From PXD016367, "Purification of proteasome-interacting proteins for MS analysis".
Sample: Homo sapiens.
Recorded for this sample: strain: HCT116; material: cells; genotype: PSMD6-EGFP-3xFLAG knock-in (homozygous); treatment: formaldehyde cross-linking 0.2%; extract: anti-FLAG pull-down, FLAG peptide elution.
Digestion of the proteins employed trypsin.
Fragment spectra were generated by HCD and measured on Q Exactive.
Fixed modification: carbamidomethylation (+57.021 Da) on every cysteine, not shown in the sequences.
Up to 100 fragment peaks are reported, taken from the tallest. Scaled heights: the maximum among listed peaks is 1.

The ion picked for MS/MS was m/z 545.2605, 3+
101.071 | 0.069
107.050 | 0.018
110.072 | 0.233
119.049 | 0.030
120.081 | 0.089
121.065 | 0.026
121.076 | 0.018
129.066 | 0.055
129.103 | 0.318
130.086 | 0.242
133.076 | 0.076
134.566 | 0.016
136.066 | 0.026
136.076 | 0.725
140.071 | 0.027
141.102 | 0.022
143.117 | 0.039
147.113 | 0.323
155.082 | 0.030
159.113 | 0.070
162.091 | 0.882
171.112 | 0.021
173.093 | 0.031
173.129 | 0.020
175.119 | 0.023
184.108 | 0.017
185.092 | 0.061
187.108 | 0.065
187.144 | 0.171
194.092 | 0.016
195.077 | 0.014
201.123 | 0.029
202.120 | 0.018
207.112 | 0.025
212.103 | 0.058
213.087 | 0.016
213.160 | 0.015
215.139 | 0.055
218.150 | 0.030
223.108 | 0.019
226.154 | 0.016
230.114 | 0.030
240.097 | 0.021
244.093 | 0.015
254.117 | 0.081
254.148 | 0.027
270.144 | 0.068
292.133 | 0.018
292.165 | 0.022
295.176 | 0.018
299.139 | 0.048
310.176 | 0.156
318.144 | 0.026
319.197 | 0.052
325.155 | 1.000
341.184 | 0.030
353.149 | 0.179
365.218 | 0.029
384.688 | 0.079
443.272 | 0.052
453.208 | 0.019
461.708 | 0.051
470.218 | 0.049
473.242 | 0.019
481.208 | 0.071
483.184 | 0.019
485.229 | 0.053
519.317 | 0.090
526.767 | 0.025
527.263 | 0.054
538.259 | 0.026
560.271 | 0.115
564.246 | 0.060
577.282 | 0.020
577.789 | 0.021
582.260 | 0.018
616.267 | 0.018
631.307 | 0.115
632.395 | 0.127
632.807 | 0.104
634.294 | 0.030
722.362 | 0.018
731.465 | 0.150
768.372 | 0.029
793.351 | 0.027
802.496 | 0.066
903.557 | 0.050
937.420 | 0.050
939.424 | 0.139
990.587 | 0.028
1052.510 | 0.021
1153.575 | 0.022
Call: (+26.02)-YYQTIGNHASYYK - probable, 85%
PTMs: an acetaldehyde adduct on the N-terminus | Calculated monoisotopic mass: 1632.7573 Da | Backbone bonds with an ion: 10 of 12 | Source protein: 26S proteasome non-ATPase regulatory subunit 13 (PSMD13, Q9UNM6) | Residues: 162-174 | Neutral mass: 1632.760 Da | Order not fixed by the main ion series: Y1-Y2, G6-N7
Marked peaks: 101.071 Q immonium; 110.072 H immonium; 129.103 y1-H2O; 130.086 y1-NH3; 136.076 Y immonium; 143.117 internal IG-CO; 147.113 y1; 162.091 a1; 171.112 internal IG; 187.144 internal TI-CO; 202.120 internal QT-CO; 212.103 internal QT-H2O; 215.139 internal TI; 230.114 internal QT; 292.165 y2-H2O; 310.176 y2; 325.155 a2; 353.149 b2; 384.688 y6^2+; 453.208 a3; 461.708 y8-NH3^2+; 470.218 y8^2+; 473.242 y3; 481.208 b3; 526.767 y9^2+; 560.271 y4; 564.246 b4-H2O; 577.282 y10^2+; 577.789 y10^2+ isotope; 582.260 b4; 631.307 y5; 632.807 y11-NH3^2+; 768.372 y6; 939.424 y8; 1052.510 y9; 1153.575 y10